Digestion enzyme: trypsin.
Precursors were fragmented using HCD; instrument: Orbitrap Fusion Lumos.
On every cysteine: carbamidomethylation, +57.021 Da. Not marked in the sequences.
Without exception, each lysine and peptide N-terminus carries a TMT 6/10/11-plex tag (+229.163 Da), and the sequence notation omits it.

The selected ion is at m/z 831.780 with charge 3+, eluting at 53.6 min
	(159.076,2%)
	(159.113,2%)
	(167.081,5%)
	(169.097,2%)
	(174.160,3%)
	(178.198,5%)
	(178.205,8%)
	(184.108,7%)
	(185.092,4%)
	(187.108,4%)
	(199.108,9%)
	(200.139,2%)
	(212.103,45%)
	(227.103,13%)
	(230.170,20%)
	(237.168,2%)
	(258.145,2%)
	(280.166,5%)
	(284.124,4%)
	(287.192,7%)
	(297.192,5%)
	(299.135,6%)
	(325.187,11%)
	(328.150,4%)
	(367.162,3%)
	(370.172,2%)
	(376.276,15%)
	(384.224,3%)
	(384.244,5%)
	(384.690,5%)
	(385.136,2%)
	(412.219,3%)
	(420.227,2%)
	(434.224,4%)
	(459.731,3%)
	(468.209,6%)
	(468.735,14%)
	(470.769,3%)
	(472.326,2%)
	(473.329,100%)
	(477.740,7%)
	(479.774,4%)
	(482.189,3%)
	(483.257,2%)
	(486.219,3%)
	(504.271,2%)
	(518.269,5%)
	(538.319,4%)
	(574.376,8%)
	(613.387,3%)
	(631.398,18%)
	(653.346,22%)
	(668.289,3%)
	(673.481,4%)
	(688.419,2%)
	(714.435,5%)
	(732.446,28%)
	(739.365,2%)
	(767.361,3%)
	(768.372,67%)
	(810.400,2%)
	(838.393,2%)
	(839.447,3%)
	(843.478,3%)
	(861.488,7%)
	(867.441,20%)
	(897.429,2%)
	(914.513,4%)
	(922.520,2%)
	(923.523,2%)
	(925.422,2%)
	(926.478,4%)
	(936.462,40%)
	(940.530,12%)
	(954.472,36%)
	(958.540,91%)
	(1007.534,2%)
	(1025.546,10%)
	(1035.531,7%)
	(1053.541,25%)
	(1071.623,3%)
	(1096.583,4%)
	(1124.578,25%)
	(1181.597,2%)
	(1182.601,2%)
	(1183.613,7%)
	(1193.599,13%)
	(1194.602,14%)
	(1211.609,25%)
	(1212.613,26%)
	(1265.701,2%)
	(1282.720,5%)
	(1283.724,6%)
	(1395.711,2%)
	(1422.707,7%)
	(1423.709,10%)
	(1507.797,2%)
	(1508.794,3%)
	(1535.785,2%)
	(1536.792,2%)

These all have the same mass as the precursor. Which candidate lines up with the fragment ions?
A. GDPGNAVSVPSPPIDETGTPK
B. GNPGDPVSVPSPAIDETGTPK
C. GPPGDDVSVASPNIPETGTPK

C, that is, GPPGDDVSVASPNIPETGTPK.

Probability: 99%
Peak assignments: int. AS = 159.076, int. VS-CO = 159.113, int. SP-H2O = 167.081, int. VS-H2O = 169.097, int. PN-CO = 184.108, int. SP = 185.092, int. VS = 187.108, int. TP = 199.108, int. PN = 212.103, int. PE = 227.103, cleaved tag = 230.170, y2++ = 237.168, int. SVA = 258.145, b1 = 287.192, int. SPN = 299.135, int. PNI = 325.187, int. PET = 328.150, int. PPGD = 367.162, int. ASPN = 370.172, y1 = 376.276, b2 = 384.244, int. PGDD = 385.136, int. SPNI = 412.219, y7-H2O++ = 470.769, y2 = 473.329, y7++ = 479.774, int. PPGDD = 482.189, int. PETGT = 486.219, b4 = 538.319, y3 = 574.376, y4-H2O = 613.387, y4 = 631.398, b5 = 653.346, y5-H2O = 714.435, y5 = 732.446, b6 = 768.372, a7 = 839.447, y6-H2O = 843.478, y6 = 861.488, b7 = 867.441, a8 = 926.478, b8-H2O = 936.462, y7-H2O = 940.530, b8 = 954.472, y7 = 958.540, a9 = 1025.546, b9-H2O = 1035.531, b9 = 1053.541, y8 = 1071.623, a10 = 1096.583, b10 = 1124.578, a11 = 1183.613, b11-H2O = 1193.599, b11-H2O M+1 = 1194.602, b11 = 1211.609, b11 M+1 = 1212.613, y10-NH3 = 1265.701, y10 = 1282.720, y10 M+1 = 1283.724, b13 = 1422.707, b13 M+1 = 1423.709, a14 = 1507.797, a14 M+1 = 1508.794, b14 = 1535.785, b14 M+1 = 1536.792